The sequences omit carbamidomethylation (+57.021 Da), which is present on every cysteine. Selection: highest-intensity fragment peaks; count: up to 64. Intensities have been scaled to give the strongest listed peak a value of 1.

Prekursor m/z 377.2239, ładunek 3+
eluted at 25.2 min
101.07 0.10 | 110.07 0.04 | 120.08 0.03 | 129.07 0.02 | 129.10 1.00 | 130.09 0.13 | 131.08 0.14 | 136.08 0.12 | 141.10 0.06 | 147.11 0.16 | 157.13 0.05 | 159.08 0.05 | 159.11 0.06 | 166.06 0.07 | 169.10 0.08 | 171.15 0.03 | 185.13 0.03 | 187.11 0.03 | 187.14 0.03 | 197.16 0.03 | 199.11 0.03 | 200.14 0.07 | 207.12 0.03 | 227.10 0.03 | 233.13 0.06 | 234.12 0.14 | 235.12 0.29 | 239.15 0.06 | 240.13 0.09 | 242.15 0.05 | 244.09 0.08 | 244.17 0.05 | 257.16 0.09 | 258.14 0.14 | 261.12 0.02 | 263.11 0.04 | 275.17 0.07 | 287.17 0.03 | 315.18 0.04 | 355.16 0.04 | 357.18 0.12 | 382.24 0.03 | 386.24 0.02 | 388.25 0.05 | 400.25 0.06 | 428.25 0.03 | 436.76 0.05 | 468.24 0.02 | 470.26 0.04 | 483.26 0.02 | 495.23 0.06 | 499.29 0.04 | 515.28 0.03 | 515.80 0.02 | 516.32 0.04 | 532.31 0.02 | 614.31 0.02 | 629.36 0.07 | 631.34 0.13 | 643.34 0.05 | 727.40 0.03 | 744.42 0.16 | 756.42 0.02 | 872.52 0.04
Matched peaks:
147.11	y1
275.17	y2
388.25	y3
516.32	y4
631.34	y5
744.42	y6
872.52	y7
436.76	y7 2+
515.80	y9 2+
187.11	b2
258.14	b3
386.24	b4
428.25	b8 2+
129.10	y1-H2O
130.09	y1-NH3
257.16	y2-H2O
499.29	y4-NH3
614.31	y5-NH3
727.40	y6-NH3
169.10	b2-H2O
240.13	b3-H2O
159.11	a2
287.17	SAK internal
357.18	IDQ internal
400.25	SAKI internal
470.26	IDQL internal
101.07	Imm-Q
Peptide matches:
#1 VSAKIDQLQK	0.99
Modified residues: none | Chemical formula: C49H88N14O16 | Monoisotopic mass: 1128.6503 Da | Error: -0.4 ppm | Cleavages seen: 9 of 9 | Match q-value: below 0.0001 | Protein: Apolipoprotein A-IV (Apoa4, P06728) | Measured neutral mass: 1128.650 Da | Stretches of unproven order: none

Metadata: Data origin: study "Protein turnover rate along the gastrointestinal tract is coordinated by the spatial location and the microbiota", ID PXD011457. The sample comes from Mus musculus. Sample conditions: fraction: SAX fraction pH 11. Protease used: trypsin. Fragmentation used: HCD.